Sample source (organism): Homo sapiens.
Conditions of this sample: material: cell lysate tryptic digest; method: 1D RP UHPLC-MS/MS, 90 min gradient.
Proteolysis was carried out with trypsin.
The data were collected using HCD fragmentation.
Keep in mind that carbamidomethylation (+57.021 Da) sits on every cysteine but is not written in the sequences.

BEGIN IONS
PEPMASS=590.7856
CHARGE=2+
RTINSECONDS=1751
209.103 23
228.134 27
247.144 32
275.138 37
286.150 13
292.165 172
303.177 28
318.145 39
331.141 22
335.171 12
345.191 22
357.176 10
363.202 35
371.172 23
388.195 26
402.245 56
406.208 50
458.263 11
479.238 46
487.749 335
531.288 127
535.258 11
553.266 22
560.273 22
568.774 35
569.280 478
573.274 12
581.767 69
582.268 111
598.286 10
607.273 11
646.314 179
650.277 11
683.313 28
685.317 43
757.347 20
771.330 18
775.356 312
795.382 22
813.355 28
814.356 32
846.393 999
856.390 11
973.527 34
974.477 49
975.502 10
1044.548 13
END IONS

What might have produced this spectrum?
[Carbamyl]-YKAEDEVQR, firm

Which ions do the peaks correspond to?
303.177 -> y2, 402.245 -> y3, 531.288 -> y4, 646.314 -> y5, 775.356 -> y6, 846.393 -> y7, 487.749 -> y8(2+), 335.171 -> b2, 406.208 -> b3, 650.277 -> b5, 286.150 -> y2-17, 757.347 -> y6-18, 479.238 -> y8-17(2+), 318.145 -> b2-17, 388.195 -> b3-18, 582.268 -> prec-17(2+), 228.134 -> internal-VQ, 357.176 -> internal-EVQ

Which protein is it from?
Heat shock 70 kDa protein 1-like (HSPA1L, P34931), residues 527 to 535; number of other genes with the same peptide: 2.